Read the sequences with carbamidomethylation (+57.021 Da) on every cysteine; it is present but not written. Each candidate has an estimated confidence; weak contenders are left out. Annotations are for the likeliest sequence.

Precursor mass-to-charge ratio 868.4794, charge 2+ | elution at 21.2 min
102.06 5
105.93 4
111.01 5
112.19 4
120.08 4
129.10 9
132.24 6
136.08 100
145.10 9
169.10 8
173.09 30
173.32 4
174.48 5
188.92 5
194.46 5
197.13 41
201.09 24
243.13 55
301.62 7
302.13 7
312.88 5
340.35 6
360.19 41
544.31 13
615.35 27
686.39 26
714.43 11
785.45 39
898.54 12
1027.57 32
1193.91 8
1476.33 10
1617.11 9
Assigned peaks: immonium E (102.06), immonium Y (136.08), TA-CO internal (145.10), b2 (169.10), TA internal (173.09), PV internal (197.13), AE internal (201.09), y2-H2O (243.13), TAE internal (302.13), PVY internal (360.19), b5 (544.31), b6 (615.35), b7 (686.39), b8 (785.45), b9 (898.54), b10 (1027.57)
Interpretation: APVYLAAVLEYLTAEI
How sure: high, 90%
Other possibilities: nothing close
Elemental formula: C83H130N16O24
Calculated monoisotopic mass: 1734.9444 Da
Error: -0.1 ppm
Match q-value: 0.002
Precursor neutral mass: 1734.944 Da
Order not shown by the fragments: A1-P2, V3-L5, Y11-I16

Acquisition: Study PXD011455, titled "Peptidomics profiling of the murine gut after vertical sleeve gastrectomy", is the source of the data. Biological source: Mus musculus. The study asks whether raised plasma GLP-1 and PYY after bariatric surgery come from changes in gut hormone production. Peptides were profiled in stomach, intestinal regions and pancreas of mice after vertical sleeve gastrectomy or sham surgery. These peptides were analyzed without prior protease digestion. Data were collected on Q Exactive.